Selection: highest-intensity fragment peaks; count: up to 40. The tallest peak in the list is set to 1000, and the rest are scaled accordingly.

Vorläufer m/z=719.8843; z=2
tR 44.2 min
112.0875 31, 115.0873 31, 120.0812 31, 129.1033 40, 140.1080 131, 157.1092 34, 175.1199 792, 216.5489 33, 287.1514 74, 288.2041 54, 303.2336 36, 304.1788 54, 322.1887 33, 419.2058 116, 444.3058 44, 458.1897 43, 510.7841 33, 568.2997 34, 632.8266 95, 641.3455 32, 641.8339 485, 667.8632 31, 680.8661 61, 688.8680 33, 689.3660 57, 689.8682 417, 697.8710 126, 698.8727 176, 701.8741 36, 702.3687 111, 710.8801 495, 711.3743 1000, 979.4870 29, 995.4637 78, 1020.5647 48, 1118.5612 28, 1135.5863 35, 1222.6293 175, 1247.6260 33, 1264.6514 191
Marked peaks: 175.1199 is y1 +R, 444.3058 is y3 +LR, 1020.5647 is y8, 510.7841 is y8(2+), 1135.5863 is y9 +D, 568.2997 is y9(2+), 304.1788 is b2 +FR, 419.2058 is b3 +D, 995.4637 is b8, 1264.6514 is b10 +LR, 632.8266 is b10(2+), 157.1092 is y1-H2O, 1118.5612 is y9-NH3, 287.1514 is b2-NH3, 1247.6260 is b10-NH3, 710.8801 is precursor-H2O(2+), 711.3743 is precursor-NH3(2+), 112.0875 is R-NH3 immonium, 120.0812 is F immonium
Suggested sequence: FRDAFTQELRR [90%]
Mods: none
Calculated mass: 1437.7477 Da
Precursor mass error: +4.4 ppm
Source protein: Protein NCBP2AS2 (NCBP2AS2, Q69YL0)
Residues: 69-79
Protein's organism: Homo sapiens
Residues whose order the peaks leave open: F1-R2, A4-E8, L9-R10

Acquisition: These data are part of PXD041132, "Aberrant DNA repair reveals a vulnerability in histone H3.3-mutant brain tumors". Taxon: Homo sapiens. The sample was digested using trypsin. Instrument = Q Exactive HF; fragmentation = HCD.